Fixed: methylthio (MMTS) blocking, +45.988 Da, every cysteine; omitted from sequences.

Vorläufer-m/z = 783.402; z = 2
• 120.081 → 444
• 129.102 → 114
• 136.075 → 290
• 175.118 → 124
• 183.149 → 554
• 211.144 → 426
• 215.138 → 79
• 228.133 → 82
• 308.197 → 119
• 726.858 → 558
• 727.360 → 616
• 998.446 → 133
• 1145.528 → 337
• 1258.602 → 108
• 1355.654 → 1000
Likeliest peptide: LPPLFNCLSNFVR (prob. 99%)
Molecular formula: C72H112N18O17S2; Calculated mass: 1564.7894 Da; Matched intensity: 89%; Bond coverage: 6 of 12; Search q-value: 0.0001; Protein match: U3 small nucleolar RNA-associated protein 10 (UTP10, P42945); Organism: Saccharomyces cerevisiae; Precursor neutral mass: 1564.789 Da; Order not fixed by the main ion series: L4-F5, N6-N10, F11-V12
Fragment ions:
175.118	y1
998.446	y8
1258.602	y10
1355.654	y11
726.858	y12 2+
211.144	b2
308.197	b3
1145.528	b10
183.149	a2
120.081	imm F
727.360	y12 2+ isotope

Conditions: Organism: Saccharomyces cerevisiae. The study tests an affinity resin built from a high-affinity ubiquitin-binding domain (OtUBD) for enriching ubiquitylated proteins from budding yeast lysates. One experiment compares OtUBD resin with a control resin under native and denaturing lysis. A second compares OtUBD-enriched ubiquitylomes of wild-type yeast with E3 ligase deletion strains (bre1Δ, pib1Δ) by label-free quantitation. Recorded for this sample: material: whole cell lysate, affinity pulldown eluate; medium: YPD; time: mid-exponential phase. Cleaved with trypsin. Data were collected on Q Exactive.